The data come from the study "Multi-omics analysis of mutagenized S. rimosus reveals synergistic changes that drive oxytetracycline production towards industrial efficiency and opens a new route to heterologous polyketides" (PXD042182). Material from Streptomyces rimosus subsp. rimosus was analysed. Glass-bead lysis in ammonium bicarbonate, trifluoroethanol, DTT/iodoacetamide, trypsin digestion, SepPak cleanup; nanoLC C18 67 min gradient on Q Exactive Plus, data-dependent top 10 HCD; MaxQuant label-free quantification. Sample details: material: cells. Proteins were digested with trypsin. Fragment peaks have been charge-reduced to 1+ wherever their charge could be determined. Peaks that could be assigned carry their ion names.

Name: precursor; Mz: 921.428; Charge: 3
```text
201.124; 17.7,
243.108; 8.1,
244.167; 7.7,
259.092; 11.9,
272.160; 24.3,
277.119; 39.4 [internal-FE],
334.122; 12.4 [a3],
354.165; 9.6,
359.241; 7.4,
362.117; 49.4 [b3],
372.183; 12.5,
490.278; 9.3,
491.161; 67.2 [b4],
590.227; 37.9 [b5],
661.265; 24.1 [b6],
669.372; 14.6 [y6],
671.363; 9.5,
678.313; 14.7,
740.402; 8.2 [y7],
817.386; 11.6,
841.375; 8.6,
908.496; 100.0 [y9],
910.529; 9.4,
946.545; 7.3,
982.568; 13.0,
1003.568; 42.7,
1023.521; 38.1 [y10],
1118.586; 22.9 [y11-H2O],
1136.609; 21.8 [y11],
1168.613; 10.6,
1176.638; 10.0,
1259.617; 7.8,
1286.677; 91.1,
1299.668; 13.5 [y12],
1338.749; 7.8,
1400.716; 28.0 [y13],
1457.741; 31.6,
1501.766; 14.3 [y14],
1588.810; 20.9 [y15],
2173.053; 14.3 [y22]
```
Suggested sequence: C(pyrocam)AFEVAAADQGASTTYLDPAASQIGHK [70%]
Measured neutral mass: 2761.262 Da